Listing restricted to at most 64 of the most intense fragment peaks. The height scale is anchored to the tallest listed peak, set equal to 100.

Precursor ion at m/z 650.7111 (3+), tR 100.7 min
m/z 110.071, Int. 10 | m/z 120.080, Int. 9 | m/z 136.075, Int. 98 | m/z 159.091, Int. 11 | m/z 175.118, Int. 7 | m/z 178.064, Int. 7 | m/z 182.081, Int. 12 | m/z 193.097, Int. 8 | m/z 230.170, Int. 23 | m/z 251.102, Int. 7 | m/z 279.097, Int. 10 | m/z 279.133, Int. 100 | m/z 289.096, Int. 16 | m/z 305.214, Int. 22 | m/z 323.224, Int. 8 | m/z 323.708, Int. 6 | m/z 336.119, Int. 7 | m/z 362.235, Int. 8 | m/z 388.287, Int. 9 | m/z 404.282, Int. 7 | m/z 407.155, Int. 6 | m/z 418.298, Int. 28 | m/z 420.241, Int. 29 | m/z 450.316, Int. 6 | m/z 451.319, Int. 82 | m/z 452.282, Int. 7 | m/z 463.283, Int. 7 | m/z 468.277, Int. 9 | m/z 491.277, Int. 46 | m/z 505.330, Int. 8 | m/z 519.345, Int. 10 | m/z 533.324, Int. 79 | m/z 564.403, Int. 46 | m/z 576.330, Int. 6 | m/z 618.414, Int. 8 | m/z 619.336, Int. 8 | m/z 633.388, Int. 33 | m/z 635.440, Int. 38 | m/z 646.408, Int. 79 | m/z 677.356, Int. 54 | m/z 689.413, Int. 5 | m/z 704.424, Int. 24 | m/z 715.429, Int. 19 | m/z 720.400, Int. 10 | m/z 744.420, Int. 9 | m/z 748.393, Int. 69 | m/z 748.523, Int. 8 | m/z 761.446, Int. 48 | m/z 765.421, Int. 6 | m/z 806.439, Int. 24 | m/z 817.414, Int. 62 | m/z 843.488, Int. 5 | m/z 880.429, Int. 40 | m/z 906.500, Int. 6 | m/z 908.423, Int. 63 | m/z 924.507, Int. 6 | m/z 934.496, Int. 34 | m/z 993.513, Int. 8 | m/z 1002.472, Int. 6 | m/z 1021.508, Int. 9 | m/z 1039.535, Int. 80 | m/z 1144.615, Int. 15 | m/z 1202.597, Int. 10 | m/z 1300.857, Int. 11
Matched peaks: Y immonium at 136.075; y1 at 451.319; b7 at 1039.535; b5 at 761.446; y2 at 564.403; y3 at 635.440; b3 at 633.388; b1 at 418.298; b4 at 704.424; cleaved tag at 305.214; b8 at 1202.597; b2 at 519.345; b5-NH3 at 744.420; y3-NH3 at 618.414; y4 at 748.523; GYD internal at 336.119; b6 at 924.507; b6-H2O at 906.500; AGYD internal at 407.155
Potential peptides:
#1 [+304.2071]-LTNAGYDYLALK[+304.2071] (0.99)
PTMs: a TMTpro tag on the N-terminus and a TMTpro tag on K12 | Monoisotopic mass: 1949.1119 Da | Share of listed intensity explained: 37% | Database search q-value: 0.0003 | Protein match: Serine/threonine-protein kinase RIO2 (Riok2, Q9CQS5) | Species: Mus musculus

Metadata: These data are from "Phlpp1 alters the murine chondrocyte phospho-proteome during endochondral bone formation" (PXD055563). Sample organism: Mus musculus. Sample conditions: material: chondrocytes; extract: total protein (unenriched); fraction: 02. The digest was prepared with trypsin. MS/MS acquired on Orbitrap Fusion Lumos.